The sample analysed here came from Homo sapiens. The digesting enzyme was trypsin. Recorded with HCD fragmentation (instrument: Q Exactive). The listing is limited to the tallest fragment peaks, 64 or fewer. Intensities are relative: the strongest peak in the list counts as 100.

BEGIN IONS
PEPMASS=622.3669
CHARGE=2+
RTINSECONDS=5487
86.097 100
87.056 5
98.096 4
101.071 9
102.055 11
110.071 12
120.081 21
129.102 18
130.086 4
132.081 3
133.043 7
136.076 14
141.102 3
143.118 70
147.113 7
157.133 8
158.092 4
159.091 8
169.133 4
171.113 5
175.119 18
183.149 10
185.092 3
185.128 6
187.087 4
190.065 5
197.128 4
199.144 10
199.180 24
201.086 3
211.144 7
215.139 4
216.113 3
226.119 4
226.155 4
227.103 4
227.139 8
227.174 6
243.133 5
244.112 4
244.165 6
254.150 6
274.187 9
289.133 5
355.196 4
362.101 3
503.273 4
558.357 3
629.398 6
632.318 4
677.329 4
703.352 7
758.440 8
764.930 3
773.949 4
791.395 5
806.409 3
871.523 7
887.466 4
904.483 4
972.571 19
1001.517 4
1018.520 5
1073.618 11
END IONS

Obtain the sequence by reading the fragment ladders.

The 2+ precursor ion, m/z 622.3669, has neutral mass 1242.719 Da.

The y ladder begins at 19.018 (water plus a proton) and is read from the C-terminus:
y1 175.119: +156.101 = R
y2 274.187: +99.068 = V
y ion 629.398: +355.211 = residues left unassigned
y ion 758.440: +129.042 = E
y ion 871.523: +113.083 = L/I
y ion 972.571: +101.048 = T
y ion 1073.618: +101.047 = T
Taking the last y ion from MH+ leaves 170.11 = L/I with the terminal +57.02

Partial sequence: [Carbamidomethyl]-LTTLE[355.211 Da]VR. I and L are not distinguished.

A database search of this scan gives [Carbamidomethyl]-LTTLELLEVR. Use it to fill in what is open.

- LLE: calculated 355.211, observed 355.211
Peptide mass: 1242.718 Da (calculated).

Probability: 85%
Peaks accounted for: L/I immonium = 86.097; a_1 = 143.118; int LL-CO = 199.180; y_8 = 972.571; y_1 = 175.119; E immonium = 102.055; y_9 = 1073.618; y_2 = 274.187; y_6 = 758.440; y_7 = 871.523; b_2-H2O = 254.150; y_5 = 629.398; a_2 = 244.165; int LL = 227.174; b_1 = 171.113; int LE = 243.133; b_3-H2O = 355.196; y_1-NH3 = 158.092; int TL = 215.139; int TL-H2O = 197.128